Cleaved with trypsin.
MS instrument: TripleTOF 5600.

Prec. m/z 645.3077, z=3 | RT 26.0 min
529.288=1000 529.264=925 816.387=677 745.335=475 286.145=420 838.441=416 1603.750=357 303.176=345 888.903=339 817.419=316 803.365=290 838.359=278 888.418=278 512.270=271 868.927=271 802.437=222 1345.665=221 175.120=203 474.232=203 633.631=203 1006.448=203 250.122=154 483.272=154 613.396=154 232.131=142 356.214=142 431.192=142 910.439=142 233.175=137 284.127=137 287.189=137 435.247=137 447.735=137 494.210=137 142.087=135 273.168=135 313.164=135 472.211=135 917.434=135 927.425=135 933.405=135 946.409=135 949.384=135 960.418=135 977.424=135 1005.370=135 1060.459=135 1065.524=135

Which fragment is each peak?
{"y1 +R": 175.12, "y2 +Q": 303.18, "y4 +PE": 529.26, "y6 +SE": 745.34, "y7 +A": 816.39, "y11": 1345.67, "y13 +EE": 1603.75, "y15++ +TA": 888.42, "y2-NH3": 286.15, "b9-H2O++": 494.21, "a3": 232.13}

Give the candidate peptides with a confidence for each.
GTTAEEERMLASEPEQR (prob. 99%)